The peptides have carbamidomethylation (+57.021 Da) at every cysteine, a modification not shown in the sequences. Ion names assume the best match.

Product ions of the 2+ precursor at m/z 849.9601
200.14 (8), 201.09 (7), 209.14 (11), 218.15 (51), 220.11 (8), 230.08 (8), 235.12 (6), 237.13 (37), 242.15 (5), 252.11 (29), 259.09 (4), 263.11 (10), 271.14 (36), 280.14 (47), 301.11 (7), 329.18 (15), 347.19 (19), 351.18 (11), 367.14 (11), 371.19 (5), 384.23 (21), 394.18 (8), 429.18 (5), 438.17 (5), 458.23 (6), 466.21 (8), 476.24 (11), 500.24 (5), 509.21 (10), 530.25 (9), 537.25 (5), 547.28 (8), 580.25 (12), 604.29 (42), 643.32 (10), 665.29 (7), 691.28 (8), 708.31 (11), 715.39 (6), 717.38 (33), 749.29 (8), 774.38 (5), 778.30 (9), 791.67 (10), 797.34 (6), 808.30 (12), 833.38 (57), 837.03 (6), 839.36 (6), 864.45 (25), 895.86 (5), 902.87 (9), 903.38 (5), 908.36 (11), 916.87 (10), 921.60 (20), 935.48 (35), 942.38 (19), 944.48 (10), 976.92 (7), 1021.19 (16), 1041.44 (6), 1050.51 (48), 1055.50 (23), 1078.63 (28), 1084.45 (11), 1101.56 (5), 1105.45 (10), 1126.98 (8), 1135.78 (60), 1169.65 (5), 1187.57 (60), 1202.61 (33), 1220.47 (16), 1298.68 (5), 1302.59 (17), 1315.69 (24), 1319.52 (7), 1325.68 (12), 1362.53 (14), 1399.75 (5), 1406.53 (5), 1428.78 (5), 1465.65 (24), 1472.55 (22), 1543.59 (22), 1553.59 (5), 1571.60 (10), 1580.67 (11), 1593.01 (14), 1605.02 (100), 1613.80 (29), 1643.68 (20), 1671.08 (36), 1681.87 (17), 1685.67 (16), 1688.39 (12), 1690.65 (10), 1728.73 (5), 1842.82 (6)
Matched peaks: no assignments
Top candidate: not identified

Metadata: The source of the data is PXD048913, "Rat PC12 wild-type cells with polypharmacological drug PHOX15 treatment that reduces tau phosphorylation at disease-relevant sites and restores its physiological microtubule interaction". Origin (species): Rattus norvegicus. The study tests whether the 2-phenyloxazole compound PHOX15, which inhibits tau aggregation and the tau kinases GSK3β and Cdk5, changes protein levels and phosphorylation in neuronal cells. Neuronally differentiated rat PC12 cells were treated with PHOX15 or DMSO carrier and analysed by label-free proteomics and TiO2-enriched phosphoproteomics. Proteolytic enzyme: trypsin. Instrument used: Q Exactive.